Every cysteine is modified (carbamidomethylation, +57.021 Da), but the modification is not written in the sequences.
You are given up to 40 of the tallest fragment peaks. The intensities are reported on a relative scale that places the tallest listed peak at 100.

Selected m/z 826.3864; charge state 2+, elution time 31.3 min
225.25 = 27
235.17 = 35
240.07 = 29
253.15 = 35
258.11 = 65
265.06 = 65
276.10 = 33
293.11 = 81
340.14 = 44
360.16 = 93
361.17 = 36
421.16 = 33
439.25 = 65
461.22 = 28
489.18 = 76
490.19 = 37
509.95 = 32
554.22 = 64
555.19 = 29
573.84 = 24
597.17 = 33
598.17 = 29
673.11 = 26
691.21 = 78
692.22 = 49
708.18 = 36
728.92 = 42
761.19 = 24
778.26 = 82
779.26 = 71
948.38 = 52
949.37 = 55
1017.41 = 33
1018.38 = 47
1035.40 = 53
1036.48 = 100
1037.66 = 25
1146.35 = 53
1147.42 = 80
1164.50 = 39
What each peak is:
- y2 +EK, 276.10
- y3 +Y, 439.25
- y4 +D, 554.22
- y5 +H, 691.21
- y6 +S, 778.26
- y8 +GL, 948.38
- y9 +S, 1035.40
- b3 +PVY, 360.16
- b4 +E, 489.18
- y5-H2O, 673.11
- a4, 461.22
- b7 or y6-NH3, 761.19
- y4 M+1, 555.19
Putative IDs:
1) PVYEQSGLSHDYEK (confidence 99%)
PTMs: none
Elemental formula: C73H106N18O26
Calculated monoisotopic mass: 1650.7526 Da
Share of listed intensity explained: 36%
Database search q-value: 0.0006
Source protein: 2-oxoglutarate dehydrogenase E1 component (odhA, P23129)
Neutral mass: 1650.758 Da
Cleavage: one end was not made by the enzyme
Residues the ladder does not order: P1-Y3, G7-L8, E13-K14

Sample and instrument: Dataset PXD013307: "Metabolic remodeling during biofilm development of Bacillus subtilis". Derived from Bacillus subtilis subsp. subtilis NCIB 3610 = ATCC 6051 = DSM 10. Conditions of this sample: strain: NCIB 3610; material: pellicle biofilm cells; time: 28 h. Digestion: trypsin. Peptides were fragmented with HCD. Fragment m/z values are accurate only to about 0.5.